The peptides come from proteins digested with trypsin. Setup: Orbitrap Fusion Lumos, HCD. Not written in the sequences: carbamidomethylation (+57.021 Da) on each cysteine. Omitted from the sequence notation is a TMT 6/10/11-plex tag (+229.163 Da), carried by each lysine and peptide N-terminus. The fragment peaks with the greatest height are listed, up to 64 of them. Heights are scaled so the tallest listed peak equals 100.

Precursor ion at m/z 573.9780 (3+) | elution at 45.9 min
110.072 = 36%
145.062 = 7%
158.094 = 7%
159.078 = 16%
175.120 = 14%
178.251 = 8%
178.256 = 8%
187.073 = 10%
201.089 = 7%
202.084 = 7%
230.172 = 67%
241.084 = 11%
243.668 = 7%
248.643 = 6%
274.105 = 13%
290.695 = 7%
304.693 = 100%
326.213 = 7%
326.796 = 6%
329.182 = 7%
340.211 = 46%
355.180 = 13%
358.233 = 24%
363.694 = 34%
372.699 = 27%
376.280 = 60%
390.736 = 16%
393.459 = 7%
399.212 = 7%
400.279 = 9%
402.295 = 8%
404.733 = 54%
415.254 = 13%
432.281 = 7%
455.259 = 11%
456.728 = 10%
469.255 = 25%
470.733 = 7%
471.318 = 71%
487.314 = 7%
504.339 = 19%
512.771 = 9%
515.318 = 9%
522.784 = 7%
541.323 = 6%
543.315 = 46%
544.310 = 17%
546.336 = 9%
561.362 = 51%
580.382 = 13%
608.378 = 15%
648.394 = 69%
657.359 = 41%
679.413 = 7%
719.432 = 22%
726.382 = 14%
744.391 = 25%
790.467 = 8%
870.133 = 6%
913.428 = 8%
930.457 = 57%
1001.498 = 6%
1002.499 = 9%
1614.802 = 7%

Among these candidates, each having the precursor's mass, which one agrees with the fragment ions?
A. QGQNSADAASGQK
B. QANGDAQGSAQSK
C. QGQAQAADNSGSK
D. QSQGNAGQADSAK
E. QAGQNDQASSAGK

It's A: QGQNSADAASGQK. The matched b and y ions number 13 for A, 3 for B, 4 for C, 3 for D and 3 for E.

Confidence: almost certain, 99%
Ion assignments:
| m/z | ion |
|---|---|
| 376.280 | y1 +K |
| 504.339 | y2 +Q |
| 561.362 | y3 +G |
| 648.394 | y4 +S |
| 719.432 | y5 +A |
| 790.467 | y6 +A |
| 358.233 | b1 +Q |
| 415.254 | b2 +G |
| 543.315 | b3 +Q |
| 657.359 | b4 +N |
| 744.391 | b5 +S |
| 930.457 | b7 +AD |
| 1001.498 | b8 +A |
| 487.314 | y2-NH3 |
| 726.382 | b5-H2O |
| 913.428 | b7-NH3 |
| 515.318 | a3 |
| 274.105 | int(SAD) |
| 230.172 | tag ion |